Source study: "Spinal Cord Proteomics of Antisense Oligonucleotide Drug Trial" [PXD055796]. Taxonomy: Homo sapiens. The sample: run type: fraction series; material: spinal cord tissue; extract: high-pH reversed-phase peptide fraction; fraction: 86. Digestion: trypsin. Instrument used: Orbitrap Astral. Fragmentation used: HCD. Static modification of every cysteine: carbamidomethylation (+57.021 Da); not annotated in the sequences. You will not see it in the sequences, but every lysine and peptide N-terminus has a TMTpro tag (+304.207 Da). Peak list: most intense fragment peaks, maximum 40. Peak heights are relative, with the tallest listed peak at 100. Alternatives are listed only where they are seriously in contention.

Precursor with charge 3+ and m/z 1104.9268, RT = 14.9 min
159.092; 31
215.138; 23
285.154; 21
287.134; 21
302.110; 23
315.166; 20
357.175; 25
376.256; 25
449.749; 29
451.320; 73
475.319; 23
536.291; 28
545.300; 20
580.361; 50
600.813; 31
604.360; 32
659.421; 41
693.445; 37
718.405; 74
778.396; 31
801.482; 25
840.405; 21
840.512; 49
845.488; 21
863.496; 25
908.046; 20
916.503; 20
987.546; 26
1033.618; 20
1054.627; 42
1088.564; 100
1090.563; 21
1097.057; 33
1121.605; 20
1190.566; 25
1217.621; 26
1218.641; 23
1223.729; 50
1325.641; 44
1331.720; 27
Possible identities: {"AVENPTATEIQDVCSAVGLNVFLEK": "secure, 99%"}
Mods: only the fixed ones; Formula: C133[13C]14H240N32[15N]4O47S; Theoretical neutral mass: 3311.7568 Da; Explained intensity: 40%; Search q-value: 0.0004; Source protein: Signal recognition particle 19 kDa protein (SRP19, P09132); Position in protein: 40-64; Stretches of unproven order: A1-V2, P5-T6, T8-E9, I10-V17, G18-V21
Interpreted peaks: 718.405 b(4), 451.320 y(1), 1223.729 y(8), 580.361 y(2), 840.512 y(4), 693.445 y(3), 604.360 b(3), 987.546 b(7), 1217.621 b(9), 357.175 internal IQD, 475.319 b(2), 285.154 internal GLN, 315.166 internal SAVG, 916.503 b(6)